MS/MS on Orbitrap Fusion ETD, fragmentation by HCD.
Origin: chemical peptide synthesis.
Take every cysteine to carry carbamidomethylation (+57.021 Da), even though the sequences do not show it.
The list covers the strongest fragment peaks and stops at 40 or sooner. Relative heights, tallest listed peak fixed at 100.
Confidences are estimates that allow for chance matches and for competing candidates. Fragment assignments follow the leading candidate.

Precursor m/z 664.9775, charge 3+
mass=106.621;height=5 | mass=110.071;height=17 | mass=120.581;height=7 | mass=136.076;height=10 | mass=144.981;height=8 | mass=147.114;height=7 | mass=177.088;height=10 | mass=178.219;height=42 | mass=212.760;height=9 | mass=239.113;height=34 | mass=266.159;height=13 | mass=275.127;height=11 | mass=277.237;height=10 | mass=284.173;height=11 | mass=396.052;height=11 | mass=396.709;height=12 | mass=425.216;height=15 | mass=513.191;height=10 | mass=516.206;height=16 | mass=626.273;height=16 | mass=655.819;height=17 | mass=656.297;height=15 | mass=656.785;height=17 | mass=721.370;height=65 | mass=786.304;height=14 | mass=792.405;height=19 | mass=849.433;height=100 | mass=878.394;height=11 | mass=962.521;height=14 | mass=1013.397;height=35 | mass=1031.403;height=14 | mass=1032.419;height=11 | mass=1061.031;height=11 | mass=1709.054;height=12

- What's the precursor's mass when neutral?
  1991.911 Da [(m/z − 1.00728) × 3].

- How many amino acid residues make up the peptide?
  The peptide is 19 residues long.

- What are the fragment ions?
  110.071 = immonium H; 147.114 = y1; 177.088 = b3 2+; 239.113 = b2; 266.159 = y2-H2O; 275.127 = int. HH; 284.173 = y2; 396.709 = y8 2+; 425.216 = y9 2+; 513.191 = b4; 516.206 = b9 2+; 626.273 = b5; 656.297 = b13-H2O 2+; 656.785 = b13-NH3 2+; 721.370 = y7; 786.304 = b6; 792.405 = y8; 849.433 = y9; 962.521 = y10; 1013.397 = b9-H2O; 1031.403 = b9; 1032.419 = b9 isotope

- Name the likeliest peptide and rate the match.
  THNCLCTGSLGAGGSVHHK, 99%

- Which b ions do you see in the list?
  b2, b3, b4, b5, b6 and b9.

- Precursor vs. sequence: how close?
  Using the theoretical m/z of 664.9757, one obtains an error of +2.6 ppm.

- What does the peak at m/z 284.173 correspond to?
  The m/z 284.173 peak is y2, meaning the last 2 residues (HK), charge 1+.

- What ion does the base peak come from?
  m/z 849.433 corresponds to y9, i.e. the last 9 residues (GAGGSVHHK), charge 1+.